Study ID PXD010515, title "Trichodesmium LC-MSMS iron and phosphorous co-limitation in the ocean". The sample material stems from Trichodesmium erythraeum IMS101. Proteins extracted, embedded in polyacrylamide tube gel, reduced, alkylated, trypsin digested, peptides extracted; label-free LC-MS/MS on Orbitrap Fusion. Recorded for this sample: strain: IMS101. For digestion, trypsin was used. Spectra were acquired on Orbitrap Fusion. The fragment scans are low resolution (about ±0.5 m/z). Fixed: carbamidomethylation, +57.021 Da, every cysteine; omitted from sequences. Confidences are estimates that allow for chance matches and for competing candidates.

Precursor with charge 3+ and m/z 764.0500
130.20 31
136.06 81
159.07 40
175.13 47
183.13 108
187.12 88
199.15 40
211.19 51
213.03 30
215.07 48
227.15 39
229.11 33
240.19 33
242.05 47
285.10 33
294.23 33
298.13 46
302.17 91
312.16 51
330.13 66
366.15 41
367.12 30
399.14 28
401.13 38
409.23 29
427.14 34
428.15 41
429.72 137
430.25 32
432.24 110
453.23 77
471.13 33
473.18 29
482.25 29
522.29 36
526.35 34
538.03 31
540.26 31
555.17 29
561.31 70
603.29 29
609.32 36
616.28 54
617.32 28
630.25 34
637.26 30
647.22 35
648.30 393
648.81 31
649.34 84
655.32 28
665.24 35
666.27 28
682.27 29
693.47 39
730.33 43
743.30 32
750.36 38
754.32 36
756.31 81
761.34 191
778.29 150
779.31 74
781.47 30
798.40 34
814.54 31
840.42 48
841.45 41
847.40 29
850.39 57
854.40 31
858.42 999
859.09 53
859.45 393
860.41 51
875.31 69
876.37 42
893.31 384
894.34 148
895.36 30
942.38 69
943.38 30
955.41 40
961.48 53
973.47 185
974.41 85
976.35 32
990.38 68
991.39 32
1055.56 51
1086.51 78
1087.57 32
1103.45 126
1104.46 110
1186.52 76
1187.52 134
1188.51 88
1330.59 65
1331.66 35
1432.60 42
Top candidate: GGYYSHLDPITLDPLSESLGR, firm, 99%
Mods: none
Precursor mass error: +0.2 ppm
Intensity explained: 58%
Bonds covered: 13 of 20
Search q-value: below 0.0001
Source protein: N-acyl-D-glucosamine 2-epimerase (Tery_5018, Q10UZ4)
Residues the ladder does not order: G1-H6, S18-G20
Fragment annotation: {"Imm-Y": 136.06, "y1": 175.13, "y2-17": 215.07, "y8^2": 429.72, "y4": 432.24, "y5": 561.31, "y6-18": 630.25, "b6-18": 647.22, "y6": 648.30, "b6": 665.24, "b14-18^2": 756.31, "y7": 761.34, "b7": 778.29, "b7 iso1": 779.31, "y8-18": 840.42, "y8": 858.42, "b8-18": 875.31, "b8-18 iso1": 876.37, "b8": 893.31, "b8 iso1": 894.34, "y9-18": 955.41, "y9": 973.47, "y9 iso1": 974.41, "b9": 990.38, "b9 iso1": 991.39, "y10": 1086.51, "y10 iso1": 1087.57, "b10": 1103.45, "b10 iso1": 1104.46, "b11-18": 1186.52, "y11": 1187.52, "y11 iso1": 1188.51, "b13": 1432.60}